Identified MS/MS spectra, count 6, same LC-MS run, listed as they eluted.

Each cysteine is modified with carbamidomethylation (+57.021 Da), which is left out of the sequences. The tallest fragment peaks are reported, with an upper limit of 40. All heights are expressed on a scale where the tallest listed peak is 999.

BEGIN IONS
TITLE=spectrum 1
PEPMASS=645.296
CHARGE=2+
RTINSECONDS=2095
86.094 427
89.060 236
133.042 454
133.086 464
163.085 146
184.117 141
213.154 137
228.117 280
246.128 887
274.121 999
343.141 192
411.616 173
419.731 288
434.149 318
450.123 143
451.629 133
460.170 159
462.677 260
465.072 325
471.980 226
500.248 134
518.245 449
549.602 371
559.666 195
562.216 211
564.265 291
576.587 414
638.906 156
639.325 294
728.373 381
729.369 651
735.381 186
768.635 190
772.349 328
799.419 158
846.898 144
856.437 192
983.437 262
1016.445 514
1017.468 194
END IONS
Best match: CLCGAPLPNCK
Assignment confidence: 0.99
Protein: Polygalacturonase inhibitor (L484_028061, W9SWB8); Residues: 322-332; Precursor neutral mass: 1288.577 Da
Fragment ions: 86.094 imm L/I | 133.042 a_1 | 246.128 a_2 | 274.121 b_2 | 434.149 b_3 | 518.245 y_4 | 562.216 b_5 | 728.373 y_6 | 772.349 b_7 | 799.419 y_7 | 856.437 y_8 | 983.437 b_9

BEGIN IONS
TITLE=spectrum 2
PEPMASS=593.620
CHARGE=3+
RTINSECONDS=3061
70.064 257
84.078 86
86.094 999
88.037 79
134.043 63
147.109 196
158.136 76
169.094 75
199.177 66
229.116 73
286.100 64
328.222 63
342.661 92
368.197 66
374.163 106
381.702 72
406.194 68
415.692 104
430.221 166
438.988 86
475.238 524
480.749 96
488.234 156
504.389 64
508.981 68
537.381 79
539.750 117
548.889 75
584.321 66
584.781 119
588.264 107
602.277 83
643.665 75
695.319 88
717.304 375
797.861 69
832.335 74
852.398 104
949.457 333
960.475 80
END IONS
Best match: LDSTANDIPNDTFEVK
Assignment confidence: 0.90
Protein: Protein disulfide-isomerase (L484_013361, W9R743); Residues: 431-446; Precursor neutral mass: 1777.838 Da
Fragment ions: 70.064 imm P | 86.094 imm L/I | 229.116 b_2 | 374.163 int(STAN) | 475.238 y_8++ | 488.234 b_5 | 602.277 b_6 | 717.304 b_7 | 852.398 y_7 | 949.457 y_8

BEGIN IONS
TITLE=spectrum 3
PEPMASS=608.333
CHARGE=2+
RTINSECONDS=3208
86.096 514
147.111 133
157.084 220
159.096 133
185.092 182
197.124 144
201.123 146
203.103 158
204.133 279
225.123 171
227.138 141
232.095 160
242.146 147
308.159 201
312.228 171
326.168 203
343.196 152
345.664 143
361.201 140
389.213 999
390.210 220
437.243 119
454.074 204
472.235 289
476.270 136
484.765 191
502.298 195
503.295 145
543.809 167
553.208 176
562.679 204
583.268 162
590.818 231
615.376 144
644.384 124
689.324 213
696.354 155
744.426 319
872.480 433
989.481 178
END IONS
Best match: ETLQEIIGQGK
Assignment confidence: 0.99
Protein: ATP synthase subunit O (L484_012522, W9QMG5); Residues: 226-236; Precursor neutral mass: 1214.651 Da
Fragment ions: 86.096 imm L/I | 147.111 y_1 | 203.103 a_2 | 204.133 y_2 | 242.146 int(LQ) | 326.168 b_3-H2O | 343.196 int(TLQ) | 389.213 y_4 | 472.235 b_4 | 484.765 y_9-NH3++ | 502.298 y_5 | 543.809 y_10++ | 583.268 b_5-H2O | 615.376 y_6 | 696.354 b_6-H2O | 744.426 y_7 | 872.480 y_8

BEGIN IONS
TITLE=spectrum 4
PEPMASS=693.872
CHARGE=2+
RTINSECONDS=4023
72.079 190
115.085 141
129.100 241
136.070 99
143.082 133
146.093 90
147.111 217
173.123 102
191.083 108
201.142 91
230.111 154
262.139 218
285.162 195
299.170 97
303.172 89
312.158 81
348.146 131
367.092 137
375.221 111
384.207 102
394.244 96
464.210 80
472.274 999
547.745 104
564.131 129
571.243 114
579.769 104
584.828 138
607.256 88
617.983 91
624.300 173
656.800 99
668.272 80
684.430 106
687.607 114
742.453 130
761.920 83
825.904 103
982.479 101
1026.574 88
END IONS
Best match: AASMDLNLVPIDK
Assignment confidence: 0.99
Protein: Arogenate dehydratase (L484_008978, W9R3D1); Residues: 93-105; Precursor neutral mass: 1385.729 Da
Fragment ions: 72.079 imm V | 115.085 a_2 | 129.100 y_1-H2O | 143.082 b_2 | 147.111 y_1 | 230.111 b_3 | 262.139 y_2 | 375.221 y_3 | 472.274 y_4 | 571.243 b_6-H2O | 684.430 y_6 | 1026.574 y_9

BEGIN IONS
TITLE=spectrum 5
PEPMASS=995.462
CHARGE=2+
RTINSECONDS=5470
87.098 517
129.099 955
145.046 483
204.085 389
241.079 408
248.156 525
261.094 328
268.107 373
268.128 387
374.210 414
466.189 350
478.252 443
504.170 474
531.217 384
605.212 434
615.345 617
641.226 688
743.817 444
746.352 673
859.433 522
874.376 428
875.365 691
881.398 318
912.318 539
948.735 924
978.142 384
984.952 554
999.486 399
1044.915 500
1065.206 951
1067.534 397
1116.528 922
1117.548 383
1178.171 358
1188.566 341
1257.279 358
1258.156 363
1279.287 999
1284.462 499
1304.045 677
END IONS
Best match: ADCLDDLAWAIMHETTK
Assignment confidence: 0.90
Protein: mitochondrial processing peptidase (L484_021009, W9QID6); Residues: 416-432; Precursor neutral mass: 1988.909 Da
Fragment ions: 478.252 y_4 | 746.352 y_6 | 859.433 y_7 | 874.376 b_8

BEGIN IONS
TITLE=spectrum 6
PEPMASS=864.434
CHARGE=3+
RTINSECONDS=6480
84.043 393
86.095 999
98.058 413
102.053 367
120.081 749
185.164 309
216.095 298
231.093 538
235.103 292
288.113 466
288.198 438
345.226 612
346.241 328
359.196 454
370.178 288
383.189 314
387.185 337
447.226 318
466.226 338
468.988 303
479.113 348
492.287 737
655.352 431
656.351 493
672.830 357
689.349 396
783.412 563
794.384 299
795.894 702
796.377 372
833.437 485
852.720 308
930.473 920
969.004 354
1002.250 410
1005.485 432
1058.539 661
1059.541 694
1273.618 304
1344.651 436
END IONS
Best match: TEGVSFLVGDLEASQGAFQYFGLR
Assignment confidence: 0.99
Protein: Protein disulfide-isomerase (L484_013361, W9R743); Residues: 296-319; Precursor neutral mass: 2590.280 Da
Fragment ions: 84.043 imm E-H2O | 86.095 imm L/I | 102.053 imm E | 120.081 imm F | 216.095 int(SQ) | 231.093 b_2 | 288.113 b_3 | 288.198 y_2 | 345.226 y_3 | 387.185 b_4 | 492.287 y_4 | 655.352 y_5 | 672.830 y_12++ | 783.412 y_6 | 833.437 b_8 | 930.473 y_7 | 1005.485 b_10 | 1058.539 y_9 | 1059.541 y_19++ | 1273.618 y_11 | 1344.651 y_12

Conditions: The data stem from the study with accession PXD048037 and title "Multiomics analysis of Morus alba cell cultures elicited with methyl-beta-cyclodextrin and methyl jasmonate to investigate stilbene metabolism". The sample derives from Morus alba. Morus alba cell suspension cultures were elicited with methyl-beta-cyclodextrin plus methyl jasmonate to study stilbene biosynthesis. Elicited and control cultures were sampled over a time course, and label-free proteomics was run at 24, 48 and 72 hours alongside RNA-seq used to reannotate the genome. Sample conditions: material: suspension culture cells; extract: total protein, phenol extraction, tryptic digest; time: 72 h. The peptides come from proteins digested with trypsin. Recorded with CID fragmentation (instrument: 6550 iFunnel Q-TOF LC/MS).